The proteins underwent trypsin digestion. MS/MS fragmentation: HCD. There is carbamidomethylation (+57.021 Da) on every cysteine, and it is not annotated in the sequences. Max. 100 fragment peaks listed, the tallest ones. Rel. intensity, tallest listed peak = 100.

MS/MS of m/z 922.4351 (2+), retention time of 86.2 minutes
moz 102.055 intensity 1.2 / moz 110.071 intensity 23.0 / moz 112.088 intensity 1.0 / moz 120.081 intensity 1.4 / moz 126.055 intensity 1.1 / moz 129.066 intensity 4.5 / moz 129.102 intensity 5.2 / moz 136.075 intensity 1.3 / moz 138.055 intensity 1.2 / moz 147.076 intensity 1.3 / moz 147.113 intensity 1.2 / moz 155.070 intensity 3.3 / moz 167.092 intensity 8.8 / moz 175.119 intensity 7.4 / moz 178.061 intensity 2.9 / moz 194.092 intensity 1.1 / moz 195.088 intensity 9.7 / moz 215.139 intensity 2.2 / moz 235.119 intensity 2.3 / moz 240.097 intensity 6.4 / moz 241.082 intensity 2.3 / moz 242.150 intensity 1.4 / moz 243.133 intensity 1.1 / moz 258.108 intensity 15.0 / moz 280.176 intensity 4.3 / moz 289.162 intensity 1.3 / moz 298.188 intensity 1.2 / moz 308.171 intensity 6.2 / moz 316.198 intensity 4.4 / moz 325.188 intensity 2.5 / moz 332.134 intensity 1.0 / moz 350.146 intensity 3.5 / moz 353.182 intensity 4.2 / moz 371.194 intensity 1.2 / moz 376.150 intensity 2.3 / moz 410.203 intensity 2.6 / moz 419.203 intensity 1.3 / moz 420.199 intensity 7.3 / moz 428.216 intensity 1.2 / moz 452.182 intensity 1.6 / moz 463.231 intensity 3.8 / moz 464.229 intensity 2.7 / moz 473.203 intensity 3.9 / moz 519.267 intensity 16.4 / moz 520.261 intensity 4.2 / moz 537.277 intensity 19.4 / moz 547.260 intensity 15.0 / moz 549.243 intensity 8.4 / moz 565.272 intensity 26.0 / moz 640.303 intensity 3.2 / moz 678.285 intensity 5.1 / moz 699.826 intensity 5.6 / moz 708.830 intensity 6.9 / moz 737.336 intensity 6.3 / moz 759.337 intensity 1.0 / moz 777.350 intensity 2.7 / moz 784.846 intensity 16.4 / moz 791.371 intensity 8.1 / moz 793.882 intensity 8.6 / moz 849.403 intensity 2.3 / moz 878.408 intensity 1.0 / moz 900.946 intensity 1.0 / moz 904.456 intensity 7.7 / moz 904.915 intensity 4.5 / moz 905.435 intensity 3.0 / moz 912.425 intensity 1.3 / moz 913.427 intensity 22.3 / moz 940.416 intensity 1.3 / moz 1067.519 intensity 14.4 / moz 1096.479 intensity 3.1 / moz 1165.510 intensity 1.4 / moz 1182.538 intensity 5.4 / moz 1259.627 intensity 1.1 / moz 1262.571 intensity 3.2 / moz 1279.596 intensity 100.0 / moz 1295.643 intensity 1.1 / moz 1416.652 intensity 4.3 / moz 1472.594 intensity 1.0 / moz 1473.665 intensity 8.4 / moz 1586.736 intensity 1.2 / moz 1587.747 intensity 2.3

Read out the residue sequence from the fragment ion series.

Converting the precursor at m/z 922.4351 (2+) to neutral mass gives 1842.856 Da.

y-ion ladder, read starting at the C-terminus, from H2O plus a proton (19.018):
y1 175.119: +156.101 = R
y2 289.162: +114.043 = N
y3 420.199: +131.037 = M
y4 549.243: +129.044 = E
y5 678.285: +129.042 = E
y6 791.371: +113.086 = L/I
y7 904.456: +113.085 = L/I
y8 1067.519: +163.063 = Y
y9 1182.538: +115.019 = D
y10 1279.596: +97.058 = P
y11 1416.652: +137.056 = H
y12 1473.665: +57.013 = G
y13 1586.736: +113.071 = L/I
What is left from the last y ion to MH+: 257.13 = possibly A + W, or E + K (order not shown)

With a proton (1.007) as the starting point, the b ladder from the N-terminus reads:
b2 258.108: +257.101 = possibly A + W, or C(+57.02) + P, or E + Q (order not shown)
b3 371.194: +113.086 = L/I
b4 428.216: +57.022 = G
b5 565.272: +137.056 = H
b7 777.350: +212.078 = possibly D + P (order not shown)
b8 940.416: +163.066 = Y
b 1295.643: +355.227 = residues not identified by this step

That gives [gap 257.101]LGHPDYLLEEMNR; these steps do not settle the rest. L stands for leucine or isoleucine, which have the same mass.

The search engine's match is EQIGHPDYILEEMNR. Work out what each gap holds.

Gap 257.101 -> EQ (257.101)
Total: 1842.857 Da calculated, 1842.856 Da from the precursor.

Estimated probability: 0.99
Labelled peaks:
- 102.06: a1
- 110.07: H immonium
- 112.09: R-NH3 immonium
- 136.08: Y immonium
- 167.09: int(GH-CO)
- 175.12: y1
- 195.09: int(GH)
- 215.14: int(LE-CO)
- 235.12: int(HP)
- 240.10: b2-H2O
- 241.08: b2-NH3
- 242.15: int(QI)
- 243.13: int(LE)
- 258.11: b2
- 289.16: y2
- 308.17: int(IGH)
- 350.15: int(HPD)
- 353.18: b3-H2O
- 371.19: b3
- 376.15: int(PDY)
- 410.20: b4-H2O
- 420.20: y3
- 428.22: b4
- 537.28: a5
- 547.26: b5-H2O
- 549.24: y4
- 565.27: b5
- 640.30: y10^2
- 678.29: y5
- 699.83: y11-H2O^2
- 708.83: y11^2
- 737.34: y12^2
- 759.34: b7-H2O
- 777.35: b7
- 791.37: y6
- 793.88: y13^2
- 849.40: y14-NH3^2
- 904.46: y7
- 913.43: p-H2O^2
- 940.42: b8
- 1067.52: y8
- 1165.51: y9-NH3
- 1182.54: y9
- 1262.57: y10-NH3
- 1279.60: y10
- 1295.64: b11
- 1416.65: y11
- 1473.67: y12
- 1586.74: y13
- 1587.75: y13 isotope